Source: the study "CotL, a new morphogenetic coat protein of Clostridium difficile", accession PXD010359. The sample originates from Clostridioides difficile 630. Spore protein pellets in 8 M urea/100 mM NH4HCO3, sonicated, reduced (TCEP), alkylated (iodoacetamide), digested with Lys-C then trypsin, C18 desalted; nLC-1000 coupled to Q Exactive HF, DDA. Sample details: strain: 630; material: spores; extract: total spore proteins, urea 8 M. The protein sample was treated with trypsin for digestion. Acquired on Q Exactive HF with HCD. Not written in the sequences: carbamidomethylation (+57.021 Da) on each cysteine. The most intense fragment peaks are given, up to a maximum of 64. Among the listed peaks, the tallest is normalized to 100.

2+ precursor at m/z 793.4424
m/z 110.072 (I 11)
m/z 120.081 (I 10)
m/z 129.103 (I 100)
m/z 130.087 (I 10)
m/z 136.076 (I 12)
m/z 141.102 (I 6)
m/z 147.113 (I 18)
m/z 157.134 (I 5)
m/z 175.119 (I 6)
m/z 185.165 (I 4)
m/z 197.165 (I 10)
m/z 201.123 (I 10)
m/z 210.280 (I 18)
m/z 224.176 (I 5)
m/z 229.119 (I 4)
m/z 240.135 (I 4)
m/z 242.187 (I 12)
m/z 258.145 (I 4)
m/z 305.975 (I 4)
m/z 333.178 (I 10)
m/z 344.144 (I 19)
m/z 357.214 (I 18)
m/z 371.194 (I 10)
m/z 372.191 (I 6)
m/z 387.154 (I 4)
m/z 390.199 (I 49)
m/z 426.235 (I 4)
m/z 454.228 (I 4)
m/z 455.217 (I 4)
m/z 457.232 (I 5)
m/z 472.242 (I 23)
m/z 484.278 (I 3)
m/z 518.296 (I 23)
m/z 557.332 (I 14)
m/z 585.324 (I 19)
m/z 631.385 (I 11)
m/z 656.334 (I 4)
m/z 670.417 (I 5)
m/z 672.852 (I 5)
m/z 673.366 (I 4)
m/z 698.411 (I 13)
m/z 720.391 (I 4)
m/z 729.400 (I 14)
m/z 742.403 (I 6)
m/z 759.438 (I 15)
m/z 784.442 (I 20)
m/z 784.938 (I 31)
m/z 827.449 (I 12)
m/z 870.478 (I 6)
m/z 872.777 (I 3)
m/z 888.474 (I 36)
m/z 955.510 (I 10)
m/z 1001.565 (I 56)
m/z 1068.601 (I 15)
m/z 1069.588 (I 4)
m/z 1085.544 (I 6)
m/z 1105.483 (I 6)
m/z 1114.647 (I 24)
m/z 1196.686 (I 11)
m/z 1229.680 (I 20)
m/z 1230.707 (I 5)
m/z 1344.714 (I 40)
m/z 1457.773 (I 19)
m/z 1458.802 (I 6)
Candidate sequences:
* KLDDILEQLKGGEK [99%]
Modified residues: none
Elemental formula: C69H120N18O24
Calculated monoisotopic mass: 1584.8723 Da
Precursor error: -1.3 ppm
From protein: Phosphate butyryltransferase (Phosphotransbutyrylase) (ptb1, Q189Q9)
Residues: 4-17
Order not fixed by the main ion series: G12-E13
Peak identities:
129.103,y1-H2O
1001.565,y9
390.199,y4
1344.714,y12
888.474,y8
784.938,precursor-NH3++
1114.647,y10
472.242,b4
518.296,y5
1229.680,y11
784.442,precursor-H2O++
585.324,b5
344.144,internal-LDD
1457.773,y13
147.113,y1
357.214,b3
759.438,y7
1068.601,b9
729.400,y13++
557.332,a5
698.411,b6
242.187,b2
827.449,b7
1196.686,b10
631.385,y6
955.510,b8
130.087,y1-NH3
371.194,internal-LEQ
333.178,y3
201.123,internal-LD-CO
742.403,y7-NH3
372.191,y4-H2O
870.478,y8-H2O
457.232,internal-LDDI
670.417,a6
224.176,b2-H2O
672.852,y12++
455.217,b4-NH3
454.228,b4-H2O
229.119,internal-LD
720.391,b13++
258.145,y2-H2O
484.278,internal-ILEQ